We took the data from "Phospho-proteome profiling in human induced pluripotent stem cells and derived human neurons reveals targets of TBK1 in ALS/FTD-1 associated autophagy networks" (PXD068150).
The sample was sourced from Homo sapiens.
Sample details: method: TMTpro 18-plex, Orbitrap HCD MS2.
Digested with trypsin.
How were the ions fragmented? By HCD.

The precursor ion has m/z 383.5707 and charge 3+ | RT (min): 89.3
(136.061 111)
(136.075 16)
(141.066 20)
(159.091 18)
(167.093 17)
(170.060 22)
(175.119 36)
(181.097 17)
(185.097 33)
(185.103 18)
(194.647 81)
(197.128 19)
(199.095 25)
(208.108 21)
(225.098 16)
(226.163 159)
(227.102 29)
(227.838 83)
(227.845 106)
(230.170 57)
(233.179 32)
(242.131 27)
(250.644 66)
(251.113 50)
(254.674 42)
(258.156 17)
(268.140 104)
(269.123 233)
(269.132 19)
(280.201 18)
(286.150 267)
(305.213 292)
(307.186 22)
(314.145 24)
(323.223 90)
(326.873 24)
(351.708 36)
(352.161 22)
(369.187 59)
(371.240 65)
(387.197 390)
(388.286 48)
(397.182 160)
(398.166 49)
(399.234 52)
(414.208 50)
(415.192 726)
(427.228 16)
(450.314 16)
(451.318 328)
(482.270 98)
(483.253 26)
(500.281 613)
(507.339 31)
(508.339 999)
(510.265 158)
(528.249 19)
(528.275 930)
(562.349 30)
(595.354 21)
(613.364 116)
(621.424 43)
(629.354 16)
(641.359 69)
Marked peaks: y1 +K[TMTpro] = 451.32 | y1++ = 226.16 | y2 +G = 508.34 | y2++ = 254.67 | y3 +L = 621.42 | b2 +ER = 286.15 | b3 +E = 415.19 | b4 +L = 528.28 | b5 +L = 641.36 | b2-H2O = 268.14 | b2-NH3 = 269.12 | b3-H2O = 397.18 | b3-NH3 = 398.17 | b3-H2O++ = 199.10 | b4-H2O = 510.27 | a2 = 258.16 | a3 = 387.20 | a4 = 500.28 | a5 = 613.36 | int. REL = 399.23 | tag ion = 305.21
Interpretation: ERELLGK[TMTpro]
P(correct): 95%
Alternative assignments: none in contention
Elemental formula: C44[13C]7H90N12[15N]2O15
Calculated monoisotopic mass: 1147.6886 Da
Precursor mass error: +1.5 ppm
Matched intensity: 78%
Bonds covered: 5 of 6
From protein: Extended synaptotagmin-1 (ESYT1, Q9BSJ8)
Position in protein: 1069-1075
Protein's organism: Homo sapiens
Observed mass: 1147.690 Da
Stretches of unproven order: E1-R2